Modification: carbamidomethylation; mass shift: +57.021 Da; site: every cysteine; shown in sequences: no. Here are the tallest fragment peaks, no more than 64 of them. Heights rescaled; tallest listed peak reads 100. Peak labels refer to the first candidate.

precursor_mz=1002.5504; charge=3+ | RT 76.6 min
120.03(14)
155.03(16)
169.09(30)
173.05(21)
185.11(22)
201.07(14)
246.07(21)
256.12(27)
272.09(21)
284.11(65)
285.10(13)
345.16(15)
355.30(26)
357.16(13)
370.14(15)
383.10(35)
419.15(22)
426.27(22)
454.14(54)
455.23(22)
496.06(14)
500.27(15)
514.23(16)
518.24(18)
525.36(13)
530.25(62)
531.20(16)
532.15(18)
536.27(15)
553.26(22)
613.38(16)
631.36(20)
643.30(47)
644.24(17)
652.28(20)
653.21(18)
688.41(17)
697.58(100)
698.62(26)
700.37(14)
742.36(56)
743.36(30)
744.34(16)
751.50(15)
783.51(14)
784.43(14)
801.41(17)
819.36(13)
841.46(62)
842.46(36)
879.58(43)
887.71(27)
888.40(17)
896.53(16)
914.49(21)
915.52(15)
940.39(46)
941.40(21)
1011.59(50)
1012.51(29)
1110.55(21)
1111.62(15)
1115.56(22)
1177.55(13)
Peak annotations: 120.03 Imm-F, 155.03 b2-H2O+, 173.05 b2+, 185.11 y1+, 256.12 y2+, 272.09 b3+, 370.14 y3+, 419.15 b4+, 500.27 b5-H2O+, 518.24 b5+, 530.25 y4+, 531.20 y4+ 13C, 613.38 b6-H2O+, 631.36 b6+, 643.30 y5+, 644.24 y5+ 13C, 697.58 y13++, 700.37 b7-H2O+, 742.36 y6+, 743.36 y6+ 13C, 801.41 b8-H2O+, 819.36 b8+, 841.46 y7+, 842.46 y7+ 13C, 914.49 b9-H2O+, 915.52 b9-H2O+ 13C, 940.39 y8+, 941.40 y8+ 13C, 1011.59 y9+, 1012.51 y9+ 13C, 1110.55 y10+, 1111.62 y10+ 13C
Putative peptide: TAVFVLSTLQQLDPVPGEVAVVVICNAR[Label:13C(6)15N(4)]
How sure: 99%
PTMs: a heavy SILAC label on R28 | Monoisotopic mass: 3004.6295 Da | Explained intensity: 56% | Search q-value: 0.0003 | Protein: ATP-dependent RNA helicase SUB2 (SUB2, Q07478) | Observed mass: 3004.629 Da | Stretches of unproven order: T1-A2, S7-T8, L9-V15, P16-E18

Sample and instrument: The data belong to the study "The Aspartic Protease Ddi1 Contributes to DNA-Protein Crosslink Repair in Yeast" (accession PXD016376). Biological source: Saccharomyces cerevisiae. The sample: material: chromatin fraction. enzyme=trypsin. Recorded with HCD fragmentation (instrument: Orbitrap Fusion). Fragment m/z values are accurate only to about 0.5.